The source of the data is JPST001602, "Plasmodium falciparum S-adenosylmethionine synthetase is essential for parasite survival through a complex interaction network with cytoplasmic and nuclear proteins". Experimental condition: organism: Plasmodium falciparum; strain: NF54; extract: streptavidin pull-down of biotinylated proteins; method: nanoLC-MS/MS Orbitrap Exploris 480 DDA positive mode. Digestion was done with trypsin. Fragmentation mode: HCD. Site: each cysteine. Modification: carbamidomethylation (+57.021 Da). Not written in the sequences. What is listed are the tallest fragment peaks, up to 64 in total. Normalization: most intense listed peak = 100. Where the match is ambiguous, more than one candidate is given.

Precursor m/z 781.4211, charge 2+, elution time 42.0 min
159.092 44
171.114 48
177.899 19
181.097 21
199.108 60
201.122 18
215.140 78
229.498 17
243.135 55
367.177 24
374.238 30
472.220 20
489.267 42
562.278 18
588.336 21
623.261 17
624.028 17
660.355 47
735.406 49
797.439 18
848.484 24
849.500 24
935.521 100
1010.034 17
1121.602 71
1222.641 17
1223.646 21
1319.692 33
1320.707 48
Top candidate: LEPTWSLFVDNLK [secure]
PTMs: none
Elemental formula: C74H112N16O21
Theoretical neutral mass: 1560.8188 Da
Mass error: +5.7 ppm
Bond coverage: 9 of 12
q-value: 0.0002
Precursor neutral mass: 1560.828 Da
Peaks accounted for:
  159.092 imm. W
  171.114 int(PT-CO)
  181.097 int(PT-H2O)
  199.108 int(PT)
  201.122 int(SL)
  215.140 a2
  243.135 b2
  374.238 y3
  472.220 int(PTWS)
  489.267 y4
  588.336 y5
  660.355 y11++
  735.406 y6
  848.484 y7
  935.521 y8
  1121.602 y9
  1222.641 y10
  1223.646 y10 isotope
  1319.692 y11